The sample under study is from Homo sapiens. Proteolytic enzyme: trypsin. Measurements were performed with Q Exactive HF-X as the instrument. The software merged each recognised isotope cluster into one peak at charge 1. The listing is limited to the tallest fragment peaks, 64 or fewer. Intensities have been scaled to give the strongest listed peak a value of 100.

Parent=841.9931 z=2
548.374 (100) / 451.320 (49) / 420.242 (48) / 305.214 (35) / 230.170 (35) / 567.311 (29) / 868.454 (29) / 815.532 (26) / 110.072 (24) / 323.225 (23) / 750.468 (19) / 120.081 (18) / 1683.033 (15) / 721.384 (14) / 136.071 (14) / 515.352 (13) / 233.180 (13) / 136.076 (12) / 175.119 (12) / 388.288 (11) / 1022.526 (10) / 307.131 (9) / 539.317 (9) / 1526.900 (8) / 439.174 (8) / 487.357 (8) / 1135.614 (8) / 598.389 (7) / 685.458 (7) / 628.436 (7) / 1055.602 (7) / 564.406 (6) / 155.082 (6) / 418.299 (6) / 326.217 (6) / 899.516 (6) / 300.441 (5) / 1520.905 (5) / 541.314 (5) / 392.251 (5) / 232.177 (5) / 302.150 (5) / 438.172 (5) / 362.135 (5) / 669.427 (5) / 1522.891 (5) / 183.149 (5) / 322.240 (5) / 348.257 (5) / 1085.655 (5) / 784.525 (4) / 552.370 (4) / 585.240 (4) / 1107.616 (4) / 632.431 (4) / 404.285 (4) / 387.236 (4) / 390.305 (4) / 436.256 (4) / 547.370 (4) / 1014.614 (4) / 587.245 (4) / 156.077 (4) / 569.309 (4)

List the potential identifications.
(+304.21)-DFPGFPGIPK(+304.21) [near certain]

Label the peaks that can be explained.
y1 (451.320) | y2 (548.374) | y5 (815.532) | b1 (420.242) | b2 (567.311) | b4 (721.384) | b5 (868.454) | b7 (1022.526) | b8 (1135.614) | a1 (392.251) | a2 (539.317) | a8 (1107.616) | internal PG (155.082) | internal FPG (302.150) | internal PGFPGI (569.309) | imm(F) (120.081) | whole tag (305.214)

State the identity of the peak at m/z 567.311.
For m/z 567.311, the assignment is b2: the first 2 residues (DF), charge 1+.

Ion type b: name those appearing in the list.
b1, b2, b4, b5, b7 and b8.

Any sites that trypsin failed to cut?
No missed cleavages.

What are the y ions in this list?
y1, y2 and y5.